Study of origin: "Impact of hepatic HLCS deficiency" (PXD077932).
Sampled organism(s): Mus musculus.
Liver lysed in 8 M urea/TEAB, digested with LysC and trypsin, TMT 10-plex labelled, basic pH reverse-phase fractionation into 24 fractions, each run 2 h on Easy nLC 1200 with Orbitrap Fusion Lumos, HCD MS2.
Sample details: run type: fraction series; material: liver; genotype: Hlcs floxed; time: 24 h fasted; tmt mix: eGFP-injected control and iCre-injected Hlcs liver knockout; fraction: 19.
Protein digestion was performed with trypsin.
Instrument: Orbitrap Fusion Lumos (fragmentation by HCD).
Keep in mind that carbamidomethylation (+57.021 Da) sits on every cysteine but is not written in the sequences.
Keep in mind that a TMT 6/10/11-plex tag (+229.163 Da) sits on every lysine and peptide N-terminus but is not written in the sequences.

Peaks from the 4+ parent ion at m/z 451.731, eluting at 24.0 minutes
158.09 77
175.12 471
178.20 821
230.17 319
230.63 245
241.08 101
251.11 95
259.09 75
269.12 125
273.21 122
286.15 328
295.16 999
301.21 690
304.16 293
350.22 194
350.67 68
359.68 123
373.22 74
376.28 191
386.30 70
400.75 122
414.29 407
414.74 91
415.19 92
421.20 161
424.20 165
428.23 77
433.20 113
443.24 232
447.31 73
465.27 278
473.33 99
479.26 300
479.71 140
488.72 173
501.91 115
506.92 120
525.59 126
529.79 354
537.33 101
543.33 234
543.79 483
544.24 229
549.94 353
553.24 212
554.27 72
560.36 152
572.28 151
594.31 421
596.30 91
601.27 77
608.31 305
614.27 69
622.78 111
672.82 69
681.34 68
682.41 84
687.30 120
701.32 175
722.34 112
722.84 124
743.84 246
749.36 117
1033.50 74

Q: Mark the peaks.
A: y(1)+ +R = 175.12, y(2)+ +E = 304.16, y(3)++ +R = 230.63, y(4)++ +E = 295.16, y(5)++ +E = 359.68, y(6)++ +E = 424.20, y(7)++ +E = 488.72, y(8)++ +E = 553.24, y(9)+++ +R = 421.20, y(11)+++ +LE = 501.91, b(1)+ +A = 301.21, b(2)+ +L = 414.29, b(3)+ +E = 543.33, b(4)++ +R = 350.22, b(5)++ +E = 414.74, b(6)++ +E = 479.26, b(7)++ +E = 543.79, b(8)++ +E = 608.31, b(9)++ +E = 672.82, y(1)-NH3+ = 158.09, y(2)-H2O+ = 286.15, y(3)-NH3+ = 443.24, y(4)-NH3+ = 572.28, y(5)-NH3+ = 701.32, y(5)-H2O++ = 350.67, y(6)-H2O++ = 415.19, y(7)-H2O++ = 479.71, y(8)-H2O++ = 544.24, y(9)-NH3++ = 622.78, y(10)-NH3++ = 687.30, y(11)-NH3++ = 743.84, b(4)-NH3+ = 682.41, a(1)+ = 273.21, a(2)+ = 386.30, internal EE-H2O = 241.08, internal EE = 259.09, intact tag = 230.17

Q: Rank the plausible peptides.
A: ALEREEEEERER
ID confidence: near certain, 99%

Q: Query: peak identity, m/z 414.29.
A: The ion b(2)+ gives the peak at m/z 414.29; it corresponds to the first 2 residues (AL), charge 1+.

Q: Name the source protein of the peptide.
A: Pre-mRNA-processing factor 40 homolog B (Prpf40b, Q80W14), residues 470 to 481.

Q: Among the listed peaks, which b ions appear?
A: b1, b2, b3, b4, b5, b6, b7, b8 and b9.

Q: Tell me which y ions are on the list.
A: y1, y2, y3, y4, y5, y6, y7, y8, y9 and y11.